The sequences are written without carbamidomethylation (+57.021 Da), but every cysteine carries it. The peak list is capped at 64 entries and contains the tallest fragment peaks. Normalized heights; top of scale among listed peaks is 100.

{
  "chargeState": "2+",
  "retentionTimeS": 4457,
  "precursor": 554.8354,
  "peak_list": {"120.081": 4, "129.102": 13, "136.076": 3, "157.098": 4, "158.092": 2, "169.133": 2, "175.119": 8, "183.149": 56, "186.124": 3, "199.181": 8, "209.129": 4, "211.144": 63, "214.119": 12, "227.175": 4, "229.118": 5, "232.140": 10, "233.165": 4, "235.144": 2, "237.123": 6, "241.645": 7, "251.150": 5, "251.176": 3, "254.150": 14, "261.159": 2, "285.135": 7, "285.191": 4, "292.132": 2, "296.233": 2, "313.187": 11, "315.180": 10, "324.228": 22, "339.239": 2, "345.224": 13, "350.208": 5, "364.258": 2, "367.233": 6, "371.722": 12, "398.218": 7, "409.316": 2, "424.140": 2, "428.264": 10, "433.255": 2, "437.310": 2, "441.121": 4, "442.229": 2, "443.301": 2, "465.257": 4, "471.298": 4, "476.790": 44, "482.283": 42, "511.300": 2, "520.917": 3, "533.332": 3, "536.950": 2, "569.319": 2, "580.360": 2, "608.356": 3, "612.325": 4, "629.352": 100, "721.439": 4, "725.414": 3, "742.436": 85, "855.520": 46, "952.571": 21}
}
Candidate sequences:
1. [+43.0058]-LPLIFHLGR: 0.99
Modified residues: carbamylation on the N-terminus | Molecular formula: C53H85N15O11 | Matched intensity: 88% | Backbone bonds with an ion: 8 of 8 | Source protein: N-acetylgalactosamine-6-sulfatase (GALNS, P34059) | Residues: 438-446 | Taxon: Homo sapiens | Precursor neutral mass: 1107.656 Da | Residues whose order the peaks leave open: none
Interpreted peaks:
120.081 → imm F
129.102 → a1
157.098 → b1
158.092 → y1-17
175.119 → y1
183.149 → internal PL-28
199.181 → internal LI-28
211.144 → internal PL
227.175 → internal LI
232.140 → y2
233.165 → internal IF-28
241.645 → y4^2+
251.150 → internal HL
254.150 → b2
261.159 → internal IF
285.135 → internal FH
315.180 → y5^2+
324.228 → internal PLI
339.239 → a3
345.224 → y3
367.233 → b3
371.722 → y6^2+
398.218 → internal IFH
428.264 → y7^2+
465.257 → y4-17
471.298 → internal PLIF
476.790 → y8^2+
482.283 → y4
511.300 → internal LIFH
608.356 → internal PLIFH
612.325 → y5-17
629.352 → y5
721.439 → internal PLIFHL
725.414 → y6-17
742.436 → y6
855.520 → y7
952.571 → y8

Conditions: The sample analysed here came from Homo sapiens. The sample: clinical group: histologically normal; time: adult; material: monocytes; extract: basic reversed-phase peptide fractionation; method: basic reversed-phase fractionation, LTQ Orbitrap Elite; fraction: 07. The proteins had been digested by trypsin. Tandem mass spectra were obtained by HCD.